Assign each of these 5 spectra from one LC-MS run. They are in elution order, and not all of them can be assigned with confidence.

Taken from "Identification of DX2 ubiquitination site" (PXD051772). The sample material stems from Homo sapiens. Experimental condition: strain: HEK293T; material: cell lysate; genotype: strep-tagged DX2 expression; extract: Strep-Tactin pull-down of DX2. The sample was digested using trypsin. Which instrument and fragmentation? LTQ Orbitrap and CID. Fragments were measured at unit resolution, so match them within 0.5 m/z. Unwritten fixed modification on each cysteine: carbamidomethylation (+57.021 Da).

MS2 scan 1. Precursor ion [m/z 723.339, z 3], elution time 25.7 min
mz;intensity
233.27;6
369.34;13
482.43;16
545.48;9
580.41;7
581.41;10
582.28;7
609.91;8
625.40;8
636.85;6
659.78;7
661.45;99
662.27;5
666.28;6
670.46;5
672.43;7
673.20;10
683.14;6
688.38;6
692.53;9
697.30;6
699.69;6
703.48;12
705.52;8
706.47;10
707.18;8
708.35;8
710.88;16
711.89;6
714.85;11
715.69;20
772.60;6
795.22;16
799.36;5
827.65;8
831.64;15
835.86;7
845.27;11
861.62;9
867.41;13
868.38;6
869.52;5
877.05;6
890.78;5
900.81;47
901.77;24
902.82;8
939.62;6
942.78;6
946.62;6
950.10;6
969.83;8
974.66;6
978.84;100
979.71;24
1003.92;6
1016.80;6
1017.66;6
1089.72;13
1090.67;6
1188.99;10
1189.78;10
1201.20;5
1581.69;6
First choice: CGN[+0.9840]TM[+15.9949]SVPLLTDAATVSGAER via the M+1 peak [outside chance]; or CGNTM[+15.9949]SVPLLTDAATVSGAER via the M+2 peak [outside chance]
Precursor neutral mass: 2166.995 Da (M+1 peak)
Identified fragments (best match): b5 = 581.41; b14-18(2+) = 715.69; y9 = 861.62; y17(2+) = 867.41; y20(2+) = 1003.92

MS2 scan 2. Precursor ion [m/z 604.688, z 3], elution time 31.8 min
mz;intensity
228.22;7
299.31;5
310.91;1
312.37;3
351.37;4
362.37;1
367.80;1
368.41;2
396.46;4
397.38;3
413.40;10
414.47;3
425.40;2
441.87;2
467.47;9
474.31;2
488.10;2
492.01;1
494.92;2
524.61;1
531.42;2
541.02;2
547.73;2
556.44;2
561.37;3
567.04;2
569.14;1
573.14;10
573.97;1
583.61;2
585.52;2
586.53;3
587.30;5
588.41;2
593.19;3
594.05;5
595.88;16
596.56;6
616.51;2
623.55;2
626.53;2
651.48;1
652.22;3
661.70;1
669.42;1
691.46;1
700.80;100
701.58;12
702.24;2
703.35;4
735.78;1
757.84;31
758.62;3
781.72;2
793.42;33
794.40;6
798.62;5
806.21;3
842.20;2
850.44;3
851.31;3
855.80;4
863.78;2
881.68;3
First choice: INANPASPPLSLLVLHR [secure]
Calculated monoisotopic mass: 1811.0418 Da
Backbone bonds with an ion: 8 of 16
Precursor neutral mass: 1811.042 Da
Termini: one end was not made by the enzyme
Stretches of unproven order: I1-N2, P8-V14, H16-R17
Identified fragments: b2 = 228.22; b3 = 299.31; y2 = 312.37; b4 = 413.40; b4 M+1 = 414.47; y3 = 425.40; y10(2+) = 573.14; y11(2+) = 616.51; y12(2+) = 652.22; y13(2+) = 700.80; y14(2+) = 757.84; y15(2+) = 793.42

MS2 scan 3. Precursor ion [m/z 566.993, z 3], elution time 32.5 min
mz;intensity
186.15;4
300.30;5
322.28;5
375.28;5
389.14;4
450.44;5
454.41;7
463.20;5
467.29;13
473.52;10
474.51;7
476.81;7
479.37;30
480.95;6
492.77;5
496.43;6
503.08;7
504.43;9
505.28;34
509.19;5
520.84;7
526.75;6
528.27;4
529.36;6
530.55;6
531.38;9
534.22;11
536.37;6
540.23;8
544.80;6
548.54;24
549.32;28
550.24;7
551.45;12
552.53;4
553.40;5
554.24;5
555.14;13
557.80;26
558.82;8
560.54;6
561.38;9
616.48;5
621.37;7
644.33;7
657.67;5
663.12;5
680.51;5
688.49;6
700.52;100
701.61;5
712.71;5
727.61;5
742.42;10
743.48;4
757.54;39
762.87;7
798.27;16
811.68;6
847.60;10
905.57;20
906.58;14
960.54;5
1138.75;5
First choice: NANPASPPLSLLVLHR [uncertain]
Precursor neutral mass: 1697.957 Da
Identified fragments: b2 = 186.15; b3 = 300.30; b8(2+) = 375.28; y14(3+) = 505.28; b6 = 555.14; p-18(3+) = 561.38; y11(2+) = 616.48; y13(2+) = 700.52; y14(2+) = 757.54

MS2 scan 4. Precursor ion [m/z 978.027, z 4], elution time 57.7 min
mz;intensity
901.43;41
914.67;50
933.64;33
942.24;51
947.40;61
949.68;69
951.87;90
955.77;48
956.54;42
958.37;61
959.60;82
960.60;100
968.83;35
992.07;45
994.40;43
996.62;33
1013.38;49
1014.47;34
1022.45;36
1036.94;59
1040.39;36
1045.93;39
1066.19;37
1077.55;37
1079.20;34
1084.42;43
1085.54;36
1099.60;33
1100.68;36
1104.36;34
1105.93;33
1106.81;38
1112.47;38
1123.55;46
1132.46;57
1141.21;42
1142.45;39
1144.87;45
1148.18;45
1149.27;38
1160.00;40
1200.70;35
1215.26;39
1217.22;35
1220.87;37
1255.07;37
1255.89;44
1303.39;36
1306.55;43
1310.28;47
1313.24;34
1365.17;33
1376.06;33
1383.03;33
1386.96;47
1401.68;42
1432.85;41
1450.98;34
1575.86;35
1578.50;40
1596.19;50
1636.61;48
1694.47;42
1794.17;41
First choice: no confident match
Precursor neutral mass: 3908.079 Da

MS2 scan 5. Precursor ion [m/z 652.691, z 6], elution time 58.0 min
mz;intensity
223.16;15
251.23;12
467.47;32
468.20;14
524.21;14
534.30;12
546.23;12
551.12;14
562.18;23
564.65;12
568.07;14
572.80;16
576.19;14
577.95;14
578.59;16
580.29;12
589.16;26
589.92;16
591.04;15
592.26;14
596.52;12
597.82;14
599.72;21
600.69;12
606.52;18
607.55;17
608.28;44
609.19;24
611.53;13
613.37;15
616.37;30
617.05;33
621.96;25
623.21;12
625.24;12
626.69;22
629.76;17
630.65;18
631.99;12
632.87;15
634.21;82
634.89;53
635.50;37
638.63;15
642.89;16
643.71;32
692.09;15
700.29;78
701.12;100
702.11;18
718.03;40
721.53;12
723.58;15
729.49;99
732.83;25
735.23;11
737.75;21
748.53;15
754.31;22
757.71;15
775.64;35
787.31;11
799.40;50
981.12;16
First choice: SYGPAPGAGHVQDYGALKDIVINANPASPPLSLLVLHR via the M+3 peak [uncertain]
Precursor neutral mass: 3910.102 Da (M+3 peak)
Identified fragments: a2 = 223.16; b2 = 251.23; y4 = 524.21; b15(2+) = 729.49; b23(3+) = 775.64; b24(3+) = 799.40